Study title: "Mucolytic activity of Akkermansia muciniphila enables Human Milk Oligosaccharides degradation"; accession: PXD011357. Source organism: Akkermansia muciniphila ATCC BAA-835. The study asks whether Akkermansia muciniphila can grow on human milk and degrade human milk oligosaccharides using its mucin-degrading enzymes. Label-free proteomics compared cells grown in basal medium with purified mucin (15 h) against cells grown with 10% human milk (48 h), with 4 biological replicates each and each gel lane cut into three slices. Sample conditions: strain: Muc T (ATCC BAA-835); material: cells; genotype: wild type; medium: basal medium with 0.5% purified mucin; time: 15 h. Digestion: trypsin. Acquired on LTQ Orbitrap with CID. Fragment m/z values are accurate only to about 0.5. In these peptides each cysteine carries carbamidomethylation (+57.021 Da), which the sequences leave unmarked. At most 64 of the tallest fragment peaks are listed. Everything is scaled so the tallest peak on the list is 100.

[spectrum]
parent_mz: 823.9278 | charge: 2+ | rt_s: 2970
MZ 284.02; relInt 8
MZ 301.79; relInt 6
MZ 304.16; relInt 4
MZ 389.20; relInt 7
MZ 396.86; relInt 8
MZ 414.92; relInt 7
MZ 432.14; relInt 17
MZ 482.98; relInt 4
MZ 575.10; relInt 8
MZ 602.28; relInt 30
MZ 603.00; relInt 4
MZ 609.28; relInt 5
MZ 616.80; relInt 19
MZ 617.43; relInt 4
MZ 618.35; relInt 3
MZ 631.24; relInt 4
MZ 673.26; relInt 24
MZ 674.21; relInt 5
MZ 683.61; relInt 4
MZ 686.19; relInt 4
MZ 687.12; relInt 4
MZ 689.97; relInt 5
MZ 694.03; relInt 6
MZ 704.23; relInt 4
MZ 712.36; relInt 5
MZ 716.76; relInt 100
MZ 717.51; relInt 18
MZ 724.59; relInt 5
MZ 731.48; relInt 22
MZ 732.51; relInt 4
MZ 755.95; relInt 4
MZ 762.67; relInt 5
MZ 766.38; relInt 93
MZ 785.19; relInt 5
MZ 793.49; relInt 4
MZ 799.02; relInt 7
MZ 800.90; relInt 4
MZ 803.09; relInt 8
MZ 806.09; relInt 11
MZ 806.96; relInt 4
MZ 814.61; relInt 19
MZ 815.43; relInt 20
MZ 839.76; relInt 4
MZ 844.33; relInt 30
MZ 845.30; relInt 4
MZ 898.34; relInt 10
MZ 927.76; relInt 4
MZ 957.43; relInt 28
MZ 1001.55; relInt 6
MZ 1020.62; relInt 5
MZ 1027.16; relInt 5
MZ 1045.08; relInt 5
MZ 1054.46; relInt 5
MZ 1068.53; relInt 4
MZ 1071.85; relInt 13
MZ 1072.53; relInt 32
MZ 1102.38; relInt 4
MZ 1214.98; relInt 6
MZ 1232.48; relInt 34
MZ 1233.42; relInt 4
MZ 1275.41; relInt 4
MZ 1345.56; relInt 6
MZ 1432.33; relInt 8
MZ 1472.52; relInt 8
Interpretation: DVSLCDLLEGLKER (0.99)
Modifications: only the fixed ones | Formula: C69H119N19O25S | Calculated monoisotopic mass: 1645.8345 Da | Matched intensity: 72% | Bonds covered: 13 of 13 | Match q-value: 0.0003 | Observed mass: 1645.841 Da | Residues whose order the peaks leave open: none
Annotated peaks: 284.02 (b3-H2O) | 304.16 (y2) | 396.86 (b4-H2O) | 432.14 (y3) | 575.10 (b5) | 602.28 (y5) | 616.80 (y10²⁺) | 673.26 (y11²⁺) | 689.97 (b6) | 716.76 (y12²⁺) | 731.48 (y6) | 732.51 (y6+i) | 766.38 (y13²⁺) | 785.19 (b7-H2O) | 803.09 (b7) | 814.61 (prec-H2O²⁺) | 844.33 (y7) | 845.30 (y7+i) | 898.34 (b8-H2O) | 957.43 (y8) | 1054.46 (y9-H2O) | 1072.53 (y9) | 1102.38 (b10) | 1232.48 (y10) | 1233.42 (y10+i) | 1345.56 (y11) | 1432.33 (y12) | 1472.52 (b13)